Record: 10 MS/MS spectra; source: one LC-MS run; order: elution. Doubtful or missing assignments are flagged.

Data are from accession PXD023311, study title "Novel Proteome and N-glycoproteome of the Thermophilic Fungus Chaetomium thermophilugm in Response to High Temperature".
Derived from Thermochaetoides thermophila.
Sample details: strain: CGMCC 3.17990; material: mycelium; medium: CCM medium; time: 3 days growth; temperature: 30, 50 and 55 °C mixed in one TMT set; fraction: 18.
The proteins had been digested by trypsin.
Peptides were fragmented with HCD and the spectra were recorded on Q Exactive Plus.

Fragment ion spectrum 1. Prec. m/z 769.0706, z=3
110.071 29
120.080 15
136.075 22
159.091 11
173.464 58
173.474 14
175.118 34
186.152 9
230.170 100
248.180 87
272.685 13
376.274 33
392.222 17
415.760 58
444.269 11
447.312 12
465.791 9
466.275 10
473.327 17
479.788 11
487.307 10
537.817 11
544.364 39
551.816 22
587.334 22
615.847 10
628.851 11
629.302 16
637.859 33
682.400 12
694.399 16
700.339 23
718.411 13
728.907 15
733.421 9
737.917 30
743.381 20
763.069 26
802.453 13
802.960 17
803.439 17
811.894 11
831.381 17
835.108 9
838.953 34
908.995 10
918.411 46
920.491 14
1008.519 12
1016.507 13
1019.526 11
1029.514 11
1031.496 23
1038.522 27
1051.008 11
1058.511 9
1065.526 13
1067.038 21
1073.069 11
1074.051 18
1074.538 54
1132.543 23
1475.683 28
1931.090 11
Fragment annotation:
230.170 tag ion
415.760 b3++
918.411 y8
838.953 b13++
175.118 y1
637.859 b9++
737.917 b11++
1475.683 y15
763.069 prec-H2O+++
700.339 y6
1031.496 y9
1132.543 y10
136.075 imm(Y)
551.816 b7++
587.334 b8++
803.439 b12++
831.381 y7
629.302 y5
694.399 b10++
728.907 b11-H2O++
920.491 b14++
628.851 b9-H2O++
444.269 b4++
479.788 b5++
Candidate sequences:
#1 (+229.16)-AK(+229.16)D(+57.02)GAGSATLSMAYAGYR [0.75]

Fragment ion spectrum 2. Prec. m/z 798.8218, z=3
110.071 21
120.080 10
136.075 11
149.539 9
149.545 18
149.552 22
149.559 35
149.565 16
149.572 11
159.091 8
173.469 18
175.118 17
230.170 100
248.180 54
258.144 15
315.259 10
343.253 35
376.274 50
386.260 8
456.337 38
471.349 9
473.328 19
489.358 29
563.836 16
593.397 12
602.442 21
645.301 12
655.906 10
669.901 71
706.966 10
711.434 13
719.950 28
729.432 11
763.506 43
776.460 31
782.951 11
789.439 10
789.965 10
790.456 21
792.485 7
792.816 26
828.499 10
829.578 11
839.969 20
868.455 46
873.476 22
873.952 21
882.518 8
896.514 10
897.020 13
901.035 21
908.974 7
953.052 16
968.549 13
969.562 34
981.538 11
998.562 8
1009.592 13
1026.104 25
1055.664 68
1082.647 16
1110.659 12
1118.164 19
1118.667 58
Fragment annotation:
230.170 tag ion
669.901 b7++
1055.664 y7
376.274 y1
868.455 b5
763.506 y9++
456.337 b2
343.253 b1
969.562 y12++
489.358 y2
792.816 prec-NH3+++
1026.104 y13++
901.035 y11++
602.442 y3
110.071 imm(H)
839.969 b10++
953.052 b12++
897.020 b11++ M+1
1009.592 b13++
593.397 b3
782.951 b9++
981.538 b6
896.514 b11++
706.966 y8++
315.259 a1
471.349 y2-H2O
792.485 prec-H2O+++
Candidate sequences:
#1 (+229.16)-LIHC(+57.02)DLK(+229.16)PENILLK(+229.16) at M+1 [0.99]
Formula: C101[13C]12H192N23[15N]3O27S

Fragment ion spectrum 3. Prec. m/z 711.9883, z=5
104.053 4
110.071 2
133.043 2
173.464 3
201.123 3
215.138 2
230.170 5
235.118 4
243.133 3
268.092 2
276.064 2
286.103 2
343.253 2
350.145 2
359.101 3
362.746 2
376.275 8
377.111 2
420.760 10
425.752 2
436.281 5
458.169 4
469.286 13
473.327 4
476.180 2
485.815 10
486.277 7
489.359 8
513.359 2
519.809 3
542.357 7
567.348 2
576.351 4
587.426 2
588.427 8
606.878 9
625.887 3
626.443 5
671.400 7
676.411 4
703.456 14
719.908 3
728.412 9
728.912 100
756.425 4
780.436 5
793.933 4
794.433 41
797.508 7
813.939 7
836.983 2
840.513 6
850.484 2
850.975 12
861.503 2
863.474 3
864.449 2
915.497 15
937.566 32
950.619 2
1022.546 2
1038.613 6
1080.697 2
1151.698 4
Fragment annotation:
728.912 b8++
794.433 b9++
937.566 y6
915.497 b11++
703.456 y4
469.286 y6++
850.975 b10++
485.815 b4++
420.760 y5++
606.878 b6++
588.427 y3
376.275 y1
489.359 y2
486.277 b8+++
542.357 b5++
671.400 b7++
813.939 y12++
1038.613 y7
840.513 y5
230.170 tag ion
436.281 b3++
756.425 y11++
1151.698 y8
235.118 internal PH
676.411 y10++
104.053 imm(M)
576.351 y8++
625.887 y9++
243.133 internal LE
719.908 b8-H2O++
863.474 y13++
519.809 y7++
359.101 internal DC(+57.02)T-H2O
201.123 internal TV
133.043 imm(C(cam))
476.180 internal VDC(+57.02)T
110.071 imm(H)
215.138 internal LT
350.145 internal PHD
1022.546 b13++
377.111 internal DC(+57.02)T
276.064 internal DC(+57.02)
587.426 b1
567.348 y8-H2O++
362.746 b2++
Candidate sequences:
#1 (+229.16)-K(+229.16)HFVLEEDMLEVDC(+57.02)TVLTPHDVLK(+229.16) at M+1 [0.99]
Formula: C151[13C]12H263N34[15N]3O46S2

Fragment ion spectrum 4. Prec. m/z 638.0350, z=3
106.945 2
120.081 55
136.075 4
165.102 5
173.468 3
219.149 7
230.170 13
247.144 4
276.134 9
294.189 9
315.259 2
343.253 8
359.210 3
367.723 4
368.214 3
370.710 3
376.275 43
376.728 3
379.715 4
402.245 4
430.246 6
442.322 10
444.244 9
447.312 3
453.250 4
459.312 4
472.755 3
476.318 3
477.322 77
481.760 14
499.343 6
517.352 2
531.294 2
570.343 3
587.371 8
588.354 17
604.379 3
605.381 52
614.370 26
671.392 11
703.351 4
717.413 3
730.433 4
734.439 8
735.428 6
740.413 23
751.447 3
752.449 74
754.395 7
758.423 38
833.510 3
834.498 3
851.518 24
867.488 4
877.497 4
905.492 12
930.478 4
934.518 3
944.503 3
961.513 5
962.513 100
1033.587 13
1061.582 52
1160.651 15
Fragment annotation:
962.513 b8
477.322 y2
752.449 y4
120.081 imm(F)
605.381 y3
1061.582 b9
376.275 y1
758.423 b6
614.370 b4
851.518 y5
740.413 b6-H2O
588.354 y3-NH3
1160.651 b10
1033.587 a9
230.170 tag ion
905.492 b7
671.392 b5
442.322 b2
276.134 internal FQ
294.189 y3-H2O++
587.371 y3-H2O
734.439 y4-H2O
343.253 b1
219.149 internal VF-CO
499.343 b3
735.428 y4-NH3
367.723 y4-H2O++
877.497 a7
730.433 a6
459.312 y2-H2O
247.144 internal VF
368.214 y4-NH3++
934.518 a8
376.728 y4++
944.503 b8-H2O
833.510 y5-H2O
834.498 y5-NH3
315.259 a1
Candidate sequences:
#1 (+229.16)-IVGN(+0.98)GSFGVVFQTK(+229.16) [0.99]
Formula: C83[13C]8H144N18[15N]2O24; Error: -2.1 ppm

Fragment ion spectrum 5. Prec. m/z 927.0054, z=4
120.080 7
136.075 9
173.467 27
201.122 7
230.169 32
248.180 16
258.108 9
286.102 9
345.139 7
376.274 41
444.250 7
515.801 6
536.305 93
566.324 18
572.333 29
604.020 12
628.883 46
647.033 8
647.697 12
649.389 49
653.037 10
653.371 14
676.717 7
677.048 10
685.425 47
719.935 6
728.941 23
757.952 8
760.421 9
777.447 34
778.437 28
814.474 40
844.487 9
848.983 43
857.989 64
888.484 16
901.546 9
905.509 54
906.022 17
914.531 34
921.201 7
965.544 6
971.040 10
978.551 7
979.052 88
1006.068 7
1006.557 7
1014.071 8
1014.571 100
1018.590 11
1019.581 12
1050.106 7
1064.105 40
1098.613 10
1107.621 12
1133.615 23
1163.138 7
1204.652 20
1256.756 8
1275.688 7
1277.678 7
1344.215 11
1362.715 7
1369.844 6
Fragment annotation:
1014.571 b15++
536.305 y2
979.052 b14++
857.989 b12++
905.509 y5
649.389 y3
685.425 b8++
628.883 b7++
848.983 b12-H2O++
376.274 y1
814.474 b11++
1064.105 b16++
777.447 y4
914.531 b13++
230.169 tag ion
728.941 b9++
1133.615 y7
1204.652 y8
906.022 b13-NH3++
888.484 y5-NH3
1107.621 b17++
1018.590 y6
1098.613 b17-H2O++
901.546 b4
760.421 y4-NH3
258.108 internal AAD
1256.756 b7
345.139 internal SAAD
1163.138 b18-NH3++
1275.688 y9
1362.715 y10
1277.678 b21-NH3++
201.122 internal LS
719.935 b9-H2O++
515.801 b5++
1369.844 b8
Candidate sequences:
#1 (+229.16)-AQK(+229.16)DELILSGNSLEAVSQSAADIQQIC(+57.02)K(+229.16) at M+1 [0.75]
#2 (+229.16)-AQK(+229.16)DELILSGNSLEAVSQ(+0.98)SAADIQQIC(+57.02)K(+229.16) [0.15]

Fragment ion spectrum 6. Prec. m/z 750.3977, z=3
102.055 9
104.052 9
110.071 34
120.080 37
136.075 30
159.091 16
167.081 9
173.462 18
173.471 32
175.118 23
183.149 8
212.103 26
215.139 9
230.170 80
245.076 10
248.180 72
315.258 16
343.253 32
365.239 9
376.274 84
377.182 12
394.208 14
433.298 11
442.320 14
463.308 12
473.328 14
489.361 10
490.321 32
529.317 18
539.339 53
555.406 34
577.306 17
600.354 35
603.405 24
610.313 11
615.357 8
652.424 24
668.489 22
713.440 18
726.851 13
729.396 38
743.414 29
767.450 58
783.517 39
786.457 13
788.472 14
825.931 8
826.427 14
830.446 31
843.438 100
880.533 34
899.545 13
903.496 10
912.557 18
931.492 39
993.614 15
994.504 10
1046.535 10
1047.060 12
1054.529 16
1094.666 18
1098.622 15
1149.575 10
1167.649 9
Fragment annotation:
230.170 tag ion
931.492 y9
783.517 b5
555.406 b3
343.253 b1
830.446 y8
743.414 y7
175.118 y1
668.489 b4
912.557 b6
315.258 a1
1098.622 b8
442.320 b2
1149.575 y11
1167.649 b9-H2O
102.055 imm(E)
104.052 imm(M)
615.357 y5
Candidate sequences:
#1 (+229.16)-IVILDEADSMTSGAQQALR at M+2 [0.99]
Formula: C92[13C]4H164N25[15N]O33S

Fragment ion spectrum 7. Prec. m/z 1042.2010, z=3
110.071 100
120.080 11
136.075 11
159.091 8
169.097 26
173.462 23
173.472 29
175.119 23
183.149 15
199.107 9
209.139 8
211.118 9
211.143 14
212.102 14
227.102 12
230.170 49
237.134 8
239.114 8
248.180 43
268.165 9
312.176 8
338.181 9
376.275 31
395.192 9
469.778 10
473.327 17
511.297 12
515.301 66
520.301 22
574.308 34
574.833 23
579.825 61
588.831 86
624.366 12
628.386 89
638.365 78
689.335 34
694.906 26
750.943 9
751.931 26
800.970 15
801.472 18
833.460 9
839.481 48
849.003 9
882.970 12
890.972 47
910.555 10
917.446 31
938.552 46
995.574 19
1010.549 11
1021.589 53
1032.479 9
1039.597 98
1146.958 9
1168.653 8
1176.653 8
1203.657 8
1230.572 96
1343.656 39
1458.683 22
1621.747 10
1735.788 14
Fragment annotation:
110.071 imm(H)
1039.597 b8
1230.572 y10
628.386 b4
588.831 b9++
638.365 b10++
515.301 b3
579.825 b9-H2O++
1021.589 b8-H2O
230.170 tag ion
839.481 b6
890.972 b14++
938.552 b7
1343.656 y11
574.308 y4
689.335 y5
917.446 y7
751.931 b12++
694.906 b11++
175.119 y1
1458.683 y12
183.149 internal IP-CO
212.102 internal PN
1735.788 y14
211.143 internal IP
136.075 imm(Y)
910.555 a7
1621.747 y13
211.118 internal TH-CO
833.460 b13++
199.107 internal PT
338.181 internal VTH
1032.479 y8
209.139 internal HV-CO
237.134 internal HV
312.176 y2
1176.653 b9
239.114 internal TH
Candidate sequences:
#1 (+229.16)-GLDIPNVTHVINYDLPTDIDDYVHR at M+1 [0.99]
Formula: C137[13C]4H216N35[15N]O44

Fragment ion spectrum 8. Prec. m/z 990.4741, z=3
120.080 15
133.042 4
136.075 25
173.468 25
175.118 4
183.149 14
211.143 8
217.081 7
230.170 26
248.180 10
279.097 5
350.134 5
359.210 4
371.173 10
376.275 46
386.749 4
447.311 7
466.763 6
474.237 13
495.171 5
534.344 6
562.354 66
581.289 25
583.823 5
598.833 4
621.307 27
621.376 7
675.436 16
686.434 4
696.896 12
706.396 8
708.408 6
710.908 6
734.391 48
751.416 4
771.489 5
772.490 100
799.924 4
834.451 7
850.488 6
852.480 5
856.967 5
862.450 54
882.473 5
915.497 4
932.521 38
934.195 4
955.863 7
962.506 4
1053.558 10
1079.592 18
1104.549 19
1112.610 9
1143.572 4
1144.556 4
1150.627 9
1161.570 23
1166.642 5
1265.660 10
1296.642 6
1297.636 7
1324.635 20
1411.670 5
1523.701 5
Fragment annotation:
772.490 y4
562.354 y2
862.450 b5
734.391 b4
376.275 y1
932.521 y5
621.307 b3
230.170 tag ion
136.075 imm(Y)
1161.570 b8
1324.635 b9
1104.549 b7
1079.592 y6
675.436 y3
120.080 imm(F)
183.149 internal PI-CO
474.237 b2
1265.660 y8
371.173 internal C(+57.02)PI
1150.627 y7
211.143 internal PI
706.396 a4
834.451 a5
217.081 internal SE
1297.636 a9 M+1
1296.642 a9
466.763 y5++
495.171 internal SEYD
350.134 internal YDA
279.097 internal YD
1411.670 b10
133.042 imm(C(cam))
386.749 y4++
915.497 y5-NH3
359.210 b1
Candidate sequences:
#1 (+229.16)-EDFLQQNGYSEYDAFC(+57.02)PIWK(+229.16) at M+1 [0.99]
Formula: C131[13C]8H196N28[15N]2O40S

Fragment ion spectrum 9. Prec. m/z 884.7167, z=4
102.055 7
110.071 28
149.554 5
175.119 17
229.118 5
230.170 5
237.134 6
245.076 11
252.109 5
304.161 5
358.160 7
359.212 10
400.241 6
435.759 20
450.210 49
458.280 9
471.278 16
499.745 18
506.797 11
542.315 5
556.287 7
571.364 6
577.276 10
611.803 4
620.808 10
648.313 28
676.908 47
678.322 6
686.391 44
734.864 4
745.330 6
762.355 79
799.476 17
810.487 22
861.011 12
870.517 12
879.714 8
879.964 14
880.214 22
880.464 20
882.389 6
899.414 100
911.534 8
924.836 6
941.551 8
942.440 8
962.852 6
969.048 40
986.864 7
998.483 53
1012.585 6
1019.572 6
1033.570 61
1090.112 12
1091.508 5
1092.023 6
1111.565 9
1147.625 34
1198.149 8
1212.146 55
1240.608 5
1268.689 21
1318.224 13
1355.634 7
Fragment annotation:
899.414 y7
762.355 y6
1033.570 b18++
1212.146 b21++
998.483 y8
450.210 y7++
676.908 b11++
686.391 b4
969.048 b17++
1147.625 b20++
648.313 y5
110.071 imm(H)
880.214 prec-NH3++++ M+1
810.487 b14++
1268.689 b22++
880.464 prec-NH3++++ M+2
499.745 y8++
799.476 b5
175.119 y1
879.964 prec-NH3++++
1318.224 b23++
870.517 b6
861.011 b15++
1090.112 b19++
245.076 internal DE
577.276 y4
620.808 y10++
359.212 b1
1111.565 y9
458.280 b2
911.534 b16++
879.714 prec-H2O++++
941.551 b7
556.287 y9++
358.160 internal DEI
1355.634 y11
102.055 imm(E)
571.364 b3
962.852 b25+++
678.322 y11++
237.134 internal VH
745.330 y6-NH3
1012.585 b8
924.836 b24+++
882.389 y7-NH3
304.161 y2
1240.608 y10
252.109 internal HN
230.170 tag ion
229.118 internal LD
611.803 y10-H2O++
734.864 y12++
Candidate sequences:
#1 (+229.16)-EVLDIAAAALRPGITTDEIDEIVHNAC(+57.02)IER at M+2 [0.99]
Formula: C149[13C]4H254N41[15N]O51S

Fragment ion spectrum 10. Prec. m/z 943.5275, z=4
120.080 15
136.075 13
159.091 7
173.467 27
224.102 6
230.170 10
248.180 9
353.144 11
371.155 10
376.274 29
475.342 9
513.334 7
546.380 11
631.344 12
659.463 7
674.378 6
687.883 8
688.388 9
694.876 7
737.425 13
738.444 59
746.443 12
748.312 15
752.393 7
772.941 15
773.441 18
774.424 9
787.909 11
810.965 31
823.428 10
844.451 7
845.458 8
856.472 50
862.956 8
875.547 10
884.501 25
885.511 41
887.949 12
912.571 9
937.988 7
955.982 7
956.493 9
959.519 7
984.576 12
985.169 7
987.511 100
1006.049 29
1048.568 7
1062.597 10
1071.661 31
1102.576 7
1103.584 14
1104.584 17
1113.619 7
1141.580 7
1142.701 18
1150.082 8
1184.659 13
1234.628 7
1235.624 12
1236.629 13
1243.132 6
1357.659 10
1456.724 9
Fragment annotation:
810.965 b10++
1071.661 y8
376.274 y1
1006.049 b13++
884.501 b11++
1142.701 y9
120.080 imm(F)
136.075 imm(Y)
746.443 b9++
546.380 y3
875.547 y6
230.170 tag ion
1062.597 b14++
475.342 y2
659.463 y4
159.091 imm(W)
Candidate sequences:
#1 (+229.16)-K(+229.16)VITFESVEEFWGIYNNIAPVSELAVK(+229.16) at M+1 [0.55]
#2 (+229.16)-K(+229.16)VITFESVEEFWGIYN(+0.98)NIAPVSELAVK(+229.16) [0.20]
#3 (+229.16)-K(+229.16)VITFESVEEFWGIYNN(+0.98)IAPVSELAVK(+229.16) [0.15]